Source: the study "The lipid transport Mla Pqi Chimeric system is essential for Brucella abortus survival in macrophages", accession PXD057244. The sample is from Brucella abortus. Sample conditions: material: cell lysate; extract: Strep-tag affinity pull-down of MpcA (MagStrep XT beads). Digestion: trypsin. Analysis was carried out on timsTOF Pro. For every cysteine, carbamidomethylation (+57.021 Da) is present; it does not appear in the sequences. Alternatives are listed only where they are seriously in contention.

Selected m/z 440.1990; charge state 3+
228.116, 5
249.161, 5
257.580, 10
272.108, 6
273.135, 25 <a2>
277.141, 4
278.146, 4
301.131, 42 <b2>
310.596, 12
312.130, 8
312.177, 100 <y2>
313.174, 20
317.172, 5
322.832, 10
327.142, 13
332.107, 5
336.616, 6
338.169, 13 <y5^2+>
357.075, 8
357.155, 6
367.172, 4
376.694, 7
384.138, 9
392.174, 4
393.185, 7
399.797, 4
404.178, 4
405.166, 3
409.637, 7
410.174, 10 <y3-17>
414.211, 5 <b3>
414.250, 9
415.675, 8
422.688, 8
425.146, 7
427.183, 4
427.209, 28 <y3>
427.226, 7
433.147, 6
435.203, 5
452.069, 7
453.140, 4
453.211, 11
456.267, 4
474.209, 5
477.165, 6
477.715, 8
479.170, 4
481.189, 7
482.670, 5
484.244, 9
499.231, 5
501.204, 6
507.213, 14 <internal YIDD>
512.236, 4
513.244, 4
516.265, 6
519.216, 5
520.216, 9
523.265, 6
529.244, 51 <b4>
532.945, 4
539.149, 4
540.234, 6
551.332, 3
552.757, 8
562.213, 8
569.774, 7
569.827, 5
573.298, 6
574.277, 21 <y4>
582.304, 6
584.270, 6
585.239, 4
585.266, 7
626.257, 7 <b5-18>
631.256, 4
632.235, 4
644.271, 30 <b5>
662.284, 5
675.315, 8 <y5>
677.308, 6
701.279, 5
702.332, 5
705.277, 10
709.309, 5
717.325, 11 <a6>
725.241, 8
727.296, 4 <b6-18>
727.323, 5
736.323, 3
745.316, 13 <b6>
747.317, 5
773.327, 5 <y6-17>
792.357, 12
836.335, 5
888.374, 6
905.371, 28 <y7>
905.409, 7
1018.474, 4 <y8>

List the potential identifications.
HYIDDTFDHR
Confidence: 99%